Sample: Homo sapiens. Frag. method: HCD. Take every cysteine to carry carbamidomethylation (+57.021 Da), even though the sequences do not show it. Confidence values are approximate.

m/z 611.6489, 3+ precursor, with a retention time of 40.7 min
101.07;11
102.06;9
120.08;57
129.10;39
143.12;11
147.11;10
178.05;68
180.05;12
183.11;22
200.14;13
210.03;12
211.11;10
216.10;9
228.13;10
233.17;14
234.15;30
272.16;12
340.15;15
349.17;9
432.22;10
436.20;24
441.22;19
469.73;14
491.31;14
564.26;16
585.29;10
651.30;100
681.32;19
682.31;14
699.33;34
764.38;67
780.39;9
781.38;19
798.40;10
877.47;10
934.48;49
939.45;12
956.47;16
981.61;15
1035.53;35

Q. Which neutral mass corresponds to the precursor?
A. Subtract 1.00728 from the m/z and multiply the result by 3: 1831.925 Da.

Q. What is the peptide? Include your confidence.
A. QVELDNVTGLLSQSDSK [confident]

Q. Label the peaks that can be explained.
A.
651.30 → y6
764.38 → y7
934.48 → y9
129.10 → y1-H2O
1035.53 → y10
699.33 → b6
234.15 → y2
436.20 → y4
681.32 → b6-H2O
781.38 → b7-NH3
564.26 → y5
956.47 → b9
340.15 → b3-NH3
682.31 → b6-NH3
200.14 → a2
272.16 → internal TGL
939.45 → b9-NH3
101.07 → a1
147.11 → y1
585.29 → b5
798.40 → b7
228.13 → b2
211.11 → b2-NH3
877.47 → y8
216.10 → internal SQ
102.06 → imm E
349.17 → y3
780.39 → b7-H2O

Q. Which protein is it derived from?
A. Myosin-9 (MYH9, P35579), residues 1279 to 1295.

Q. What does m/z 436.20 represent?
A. The signal at m/z 436.20 is annotated y4: the last 4 residues (SDSK), charge 1+.